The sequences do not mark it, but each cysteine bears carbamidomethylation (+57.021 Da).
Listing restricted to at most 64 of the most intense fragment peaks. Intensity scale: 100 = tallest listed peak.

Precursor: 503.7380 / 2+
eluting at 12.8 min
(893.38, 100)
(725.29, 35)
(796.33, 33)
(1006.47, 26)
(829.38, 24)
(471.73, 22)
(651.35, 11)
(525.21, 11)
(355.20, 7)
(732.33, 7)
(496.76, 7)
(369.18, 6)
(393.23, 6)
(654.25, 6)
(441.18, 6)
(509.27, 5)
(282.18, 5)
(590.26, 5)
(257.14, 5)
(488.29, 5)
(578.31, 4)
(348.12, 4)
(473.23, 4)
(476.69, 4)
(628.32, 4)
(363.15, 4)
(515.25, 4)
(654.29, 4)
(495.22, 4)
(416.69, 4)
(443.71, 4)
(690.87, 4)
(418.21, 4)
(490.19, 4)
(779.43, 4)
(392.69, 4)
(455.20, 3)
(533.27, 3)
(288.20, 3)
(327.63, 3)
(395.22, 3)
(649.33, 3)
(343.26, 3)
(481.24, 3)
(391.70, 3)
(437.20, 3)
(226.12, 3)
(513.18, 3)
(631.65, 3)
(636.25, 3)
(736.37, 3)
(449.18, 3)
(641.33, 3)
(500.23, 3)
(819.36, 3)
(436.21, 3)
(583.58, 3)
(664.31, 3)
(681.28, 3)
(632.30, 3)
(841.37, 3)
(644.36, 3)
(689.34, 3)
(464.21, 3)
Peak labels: y4 = 525.21 | y5 +E = 654.25 | y5 2+ = 327.63 | y6 +A = 725.29 | y6 2+ = 363.15 | y7 +A = 796.33 | y8 +P = 893.38 | b3 +LPA = 282.18 | y5-CH4SO = 590.26 | y5-H2O = 636.25 | y7-CH4SO = 732.33 | y8-CH4SO = 829.38 | precursor-NH3 2+ = 495.22 | precursor = 1006.47 | int. PAAE = 369.18
Matches:
* LPAAEAM[+15.9949]CK, probability 0.99
Formula: C41H71N11O14S2 | Mass error: -0.9 ppm | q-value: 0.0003 | Source protein: Large ribosomal subunit protein uL22 (rplV, Q9A8U8) | Species: Caulobacter vibrioides

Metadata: The sample derives from Caulobacter vibrioides NA1000. Periplasmic/OM extraction with Zwittergent, FASP digestion with trypsin or trypsin/Glu-C, nanoElute C18 column, timsTOF Pro PASEF, Mascot search. The sample: strain: NA1000; medium: PYE. The sample was digested using trypsin. For these measurements the instrument was timsTOF Pro.